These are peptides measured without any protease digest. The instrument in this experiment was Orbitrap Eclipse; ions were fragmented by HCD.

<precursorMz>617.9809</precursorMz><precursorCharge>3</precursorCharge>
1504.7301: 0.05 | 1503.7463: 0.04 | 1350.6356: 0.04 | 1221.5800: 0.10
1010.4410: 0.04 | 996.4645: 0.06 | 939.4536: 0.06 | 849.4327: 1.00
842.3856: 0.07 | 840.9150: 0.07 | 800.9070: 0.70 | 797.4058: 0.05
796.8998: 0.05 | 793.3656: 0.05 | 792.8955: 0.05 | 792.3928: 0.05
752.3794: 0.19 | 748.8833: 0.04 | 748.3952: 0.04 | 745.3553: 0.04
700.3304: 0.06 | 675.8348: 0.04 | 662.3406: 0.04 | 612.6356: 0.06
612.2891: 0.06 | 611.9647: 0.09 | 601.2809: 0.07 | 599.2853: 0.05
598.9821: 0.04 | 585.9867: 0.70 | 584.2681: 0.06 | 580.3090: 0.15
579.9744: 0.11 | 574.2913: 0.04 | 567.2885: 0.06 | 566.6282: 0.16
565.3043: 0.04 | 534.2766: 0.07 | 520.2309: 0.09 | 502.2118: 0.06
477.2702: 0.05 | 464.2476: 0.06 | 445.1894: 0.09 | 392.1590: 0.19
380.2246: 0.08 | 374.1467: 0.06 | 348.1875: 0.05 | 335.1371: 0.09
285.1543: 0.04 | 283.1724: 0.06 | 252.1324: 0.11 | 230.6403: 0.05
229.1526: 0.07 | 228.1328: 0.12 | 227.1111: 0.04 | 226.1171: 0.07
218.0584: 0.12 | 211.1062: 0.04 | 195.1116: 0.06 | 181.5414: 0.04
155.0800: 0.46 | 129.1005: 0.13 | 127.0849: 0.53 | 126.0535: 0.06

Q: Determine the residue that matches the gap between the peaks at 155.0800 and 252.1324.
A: The residue mass of proline (P) is 97.0528, which matches the gap of 97.0524.

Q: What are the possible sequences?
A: GPPPPGKPQGPPPQGDNKS (confidence 99%)

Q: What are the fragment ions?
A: 849.4327 (y17++), 800.9070 (y16++), 127.0849 (a2+), 155.0800 (b2+), 752.3794 (y15++), 252.1324 (b3+), 1221.5800 (y12+), 611.9647 (precursor-H2O+++), 520.2309 (y5+), 380.2246 (int. PPGK), 842.3856 (y8+), 226.1171 (int. PQ), 840.9150 (y17-NH3++), 939.4536 (y9+), 283.1724 (int. PGK), 195.1116 (int. PP), 996.4645 (y10+), 792.8955 (y16-NH3++ iso1), 348.1875 (y3+), 792.3928 (y16-NH3++), 1504.7301 (b16+), 745.3553 (y7+), 565.3043 (int. PGKPQG), 574.2913 (int. PQGPPP), 1503.7463 (y15+)

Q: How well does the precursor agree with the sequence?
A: Calculation gives m/z 617.9831, hence an error of -3.6 ppm.

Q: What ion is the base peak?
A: It is y17++ at m/z 849.4327: the last 17 residues (PPPGKPQGPPPQGDNKS), charge 2+.

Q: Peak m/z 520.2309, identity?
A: The ion observed at m/z 520.2309 is y5+. It represents the last 5 residues (GDNKS), charge 1+.